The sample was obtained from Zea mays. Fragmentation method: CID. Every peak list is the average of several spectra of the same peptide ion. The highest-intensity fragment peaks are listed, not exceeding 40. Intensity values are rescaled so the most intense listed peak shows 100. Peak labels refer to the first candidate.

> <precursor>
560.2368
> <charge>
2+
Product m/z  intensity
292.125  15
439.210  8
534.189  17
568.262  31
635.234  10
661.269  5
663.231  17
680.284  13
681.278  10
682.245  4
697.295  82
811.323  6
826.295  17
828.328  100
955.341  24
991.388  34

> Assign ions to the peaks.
[(292.125, "b2"), (439.210, "y3"), (534.189, "b4-H2O"), (568.262, "y4"), (663.231, "b5-H2O"), (680.284, "y5-NH3"), (681.278, "y5-NH3 isotope"), (697.295, "y5"), (811.323, "y6-NH3"), (826.295, "b6-H2O"), (828.328, "y6"), (955.341, "b7-H2O"), (991.388, "y7")]

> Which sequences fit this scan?
QYMEEYEK 0.99

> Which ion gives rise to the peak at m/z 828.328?
The peak at m/z 828.328 is assigned to y6, which represents the last 6 residues (MEEYEK), charge 1+.